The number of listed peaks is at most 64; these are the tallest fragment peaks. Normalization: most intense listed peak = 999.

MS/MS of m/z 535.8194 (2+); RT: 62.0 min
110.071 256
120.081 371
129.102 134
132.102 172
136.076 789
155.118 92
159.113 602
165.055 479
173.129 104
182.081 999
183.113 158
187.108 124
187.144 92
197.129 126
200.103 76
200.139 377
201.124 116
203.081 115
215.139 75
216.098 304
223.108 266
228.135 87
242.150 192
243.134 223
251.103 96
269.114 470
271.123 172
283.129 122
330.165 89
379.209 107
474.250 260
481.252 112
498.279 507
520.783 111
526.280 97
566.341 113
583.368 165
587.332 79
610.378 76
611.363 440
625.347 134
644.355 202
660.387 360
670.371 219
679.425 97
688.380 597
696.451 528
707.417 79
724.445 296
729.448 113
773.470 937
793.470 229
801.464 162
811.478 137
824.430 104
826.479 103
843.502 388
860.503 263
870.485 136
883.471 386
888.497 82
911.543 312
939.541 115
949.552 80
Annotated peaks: {"a6": 696.45, "b4": 498.28, "b5": 611.36, "y7": 843.50, "a2": 200.14, "a8": 911.54, "b6": 724.45, "b7-H2O": 793.47, "y2-NH3": 243.13, "y2-H2O": 242.15, "y1": 132.10, "a5": 583.37, "b7": 811.48, "b8": 939.54, "b4-NH3": 481.25, "y7-NH3": 826.48, "y3-NH3": 330.17, "b2": 228.14, "b6-NH3": 707.42}
Hits:
#1 NLNRLISQI 0.99
Calculated monoisotopic mass: 1069.6244 Da | Matched intensity: 30% | Backbone bonds with an ion: 6 of 8 | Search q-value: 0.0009 | Neutral mass: 1069.624 Da | Order not shown by the fragments: N1-L2, N3-R4
Likely interfering peptide: SVMRLTISY (2+, m/z 535.29): y1 182.08, b2 187.11, y2 269.11, b4 474.25, b5 587.33, b6 688.38, b7 801.46, y7 883.47, b8 888.50

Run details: This sample is of Homo sapiens origin. The sample: material: lung tumor tissue; clinical group: non-small cell lung carcinoma; extract: MHC class I immunoprecipitation (W6/32), eluted peptides. Protease: none. Run on orbitrap.